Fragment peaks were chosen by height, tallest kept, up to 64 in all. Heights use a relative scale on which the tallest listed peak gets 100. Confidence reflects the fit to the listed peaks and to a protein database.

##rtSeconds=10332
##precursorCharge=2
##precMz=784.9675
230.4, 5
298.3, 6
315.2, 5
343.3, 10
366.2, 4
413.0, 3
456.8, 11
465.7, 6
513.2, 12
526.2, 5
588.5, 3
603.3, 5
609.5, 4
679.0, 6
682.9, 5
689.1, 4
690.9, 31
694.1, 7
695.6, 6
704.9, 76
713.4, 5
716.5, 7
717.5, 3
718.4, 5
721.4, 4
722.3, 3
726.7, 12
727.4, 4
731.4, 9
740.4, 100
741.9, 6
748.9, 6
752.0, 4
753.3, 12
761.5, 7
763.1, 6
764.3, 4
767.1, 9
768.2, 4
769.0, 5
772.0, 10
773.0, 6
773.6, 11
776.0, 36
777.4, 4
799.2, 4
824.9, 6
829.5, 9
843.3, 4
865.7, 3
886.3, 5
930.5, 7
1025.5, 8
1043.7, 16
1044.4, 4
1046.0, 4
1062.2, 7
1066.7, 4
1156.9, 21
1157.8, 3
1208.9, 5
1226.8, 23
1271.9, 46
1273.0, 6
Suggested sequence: [TMT6plex]-LPYLLTLLDHAA (secure, 99%)
Calculated monoisotopic mass: 1567.9177 Da
Explained intensity: 57%
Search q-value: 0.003
Protein: CRE-RME-8 protein (PAPYR_609, A0ABQ8UXX0)
Location: 1748-1759
Peaks accounted for: y3 at 298.3; y5 at 526.2; y7 at 740.4; y11 at 1226.8; b1 at 343.3; b3 at 603.3; b4 at 716.5; b5 at 829.5; b6 at 930.5; b7 at 1043.7; b8 at 1156.9; b9 at 1271.9; b10++ at 704.9; a1 at 315.2; prec-H2O++ at 776.0; b4 isotope at 717.5; b8 isotope at 1157.8; b9 isotope at 1273.0

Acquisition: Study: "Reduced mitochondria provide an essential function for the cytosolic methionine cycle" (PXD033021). This one is from Paratrimastix pyriformis. Experimental condition: material: cells; tmt channels: differential centrifugation subcellular fractions (LOPIT). Enzyme used for proteolysis: trypsin. Fragment spectra were generated by CID and measured on Orbitrap Fusion. The fragment scans are low resolution (about ±0.5 m/z).